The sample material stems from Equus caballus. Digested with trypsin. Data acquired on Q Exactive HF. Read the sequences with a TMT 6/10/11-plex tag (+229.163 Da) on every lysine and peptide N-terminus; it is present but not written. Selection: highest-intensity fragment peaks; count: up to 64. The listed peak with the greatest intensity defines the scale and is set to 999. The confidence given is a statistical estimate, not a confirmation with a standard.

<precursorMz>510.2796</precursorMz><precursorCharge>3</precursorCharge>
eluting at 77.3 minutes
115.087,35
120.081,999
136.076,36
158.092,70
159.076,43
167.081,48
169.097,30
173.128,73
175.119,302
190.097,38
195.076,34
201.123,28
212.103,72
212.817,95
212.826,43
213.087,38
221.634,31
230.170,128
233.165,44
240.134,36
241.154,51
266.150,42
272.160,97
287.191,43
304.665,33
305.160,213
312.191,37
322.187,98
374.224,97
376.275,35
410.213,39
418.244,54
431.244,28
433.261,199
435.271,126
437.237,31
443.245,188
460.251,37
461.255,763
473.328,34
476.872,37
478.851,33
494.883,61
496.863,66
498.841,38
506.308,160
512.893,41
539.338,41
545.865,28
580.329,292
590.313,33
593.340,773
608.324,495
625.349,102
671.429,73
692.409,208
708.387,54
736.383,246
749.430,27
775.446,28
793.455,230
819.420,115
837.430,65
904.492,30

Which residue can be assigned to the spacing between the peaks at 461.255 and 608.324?
The match is phenylalanine (F): gap 147.069, residue mass 147.068.

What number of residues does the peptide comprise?
12 residues long.

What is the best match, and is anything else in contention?
GSSFQTVSALFR
Posterior probability: 0.99
Competing matches: none

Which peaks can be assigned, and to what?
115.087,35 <none>
120.081,999 <immonium F>
136.076,36 <none>
158.092,70 <y1-NH3>
159.076,43 <int SA>
167.081,48 <none>
169.097,30 <none>
173.128,73 <int TV-CO>
175.119,302 <y1>
190.097,38 <none>
195.076,34 <none>
201.123,28 <int TV>
212.103,72 <none>
212.817,95 <none>
212.826,43 <none>
213.087,38 <none>
221.634,31 <none>
230.170,128 <whole tag>
233.165,44 <none>
240.134,36 <none>
241.154,51 <none>
266.150,42 <none>
272.160,97 <int SAL>
287.191,43 <b1>
304.665,33 <none>
305.160,213 <y2-NH3>
312.191,37 <none>
322.187,98 <y2>
374.224,97 <b2>
376.275,35 <none>
410.213,39 <none>
418.244,54 <y3-NH3>
431.244,28 <none>
433.261,199 <a3>
435.271,126 <y3>
437.237,31 <none>
443.245,188 <b3-H2O>
460.251,37 <none>
461.255,763 <b3>
473.328,34 <none>
476.872,37 <none>
478.851,33 <none>
494.883,61 <none>
496.863,66 <none>
498.841,38 <none>
506.308,160 <y4>
512.893,41 <none>
539.338,41 <none>
545.865,28 <none>
580.329,292 <a4>
590.313,33 <b4-H2O>
593.340,773 <y5>
608.324,495 <b4>
625.349,102 <none>
671.429,73 <none>
692.409,208 <y6>
708.387,54 <a5>
736.383,246 <b5>
749.430,27 <none>
775.446,28 <y7-H2O>
793.455,230 <y7>
819.420,115 <b6-H2O>
837.430,65 <b6>
904.492,30 <y8-NH3>

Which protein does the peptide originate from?
Myosin-2 (MYH2, Q8MJV1), residues 643 to 654; the same sequence is also encoded elsewhere (other genes: 2).